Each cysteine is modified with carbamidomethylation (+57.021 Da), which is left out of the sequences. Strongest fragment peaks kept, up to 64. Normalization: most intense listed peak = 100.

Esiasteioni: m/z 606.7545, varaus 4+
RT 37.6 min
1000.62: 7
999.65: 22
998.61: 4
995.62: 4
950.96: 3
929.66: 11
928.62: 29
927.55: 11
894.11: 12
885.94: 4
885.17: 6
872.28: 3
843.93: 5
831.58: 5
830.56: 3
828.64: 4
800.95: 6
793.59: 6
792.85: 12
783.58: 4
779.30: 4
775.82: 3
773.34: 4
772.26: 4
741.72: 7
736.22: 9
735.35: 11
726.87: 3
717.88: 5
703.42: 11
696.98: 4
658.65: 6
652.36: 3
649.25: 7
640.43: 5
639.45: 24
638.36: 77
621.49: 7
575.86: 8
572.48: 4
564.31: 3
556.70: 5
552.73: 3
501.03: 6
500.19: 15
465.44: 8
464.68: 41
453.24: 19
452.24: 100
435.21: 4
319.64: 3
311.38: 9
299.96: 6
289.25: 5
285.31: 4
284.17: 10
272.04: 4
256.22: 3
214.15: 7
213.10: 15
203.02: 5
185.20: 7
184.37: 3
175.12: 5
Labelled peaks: -
Best match: no peptide assigned

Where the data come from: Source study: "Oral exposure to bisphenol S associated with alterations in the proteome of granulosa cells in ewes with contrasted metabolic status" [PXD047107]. The sample material stems from Ovis aries. Experimental condition: strain: Ile-de-France; material: granulosa cells from preovulatory follicles; fraction: gel band 2. Protease: trypsin. Acquisition instrument: LTQ Orbitrap Velos. Fragment masses are of low resolution, good to about 0.5 m/z.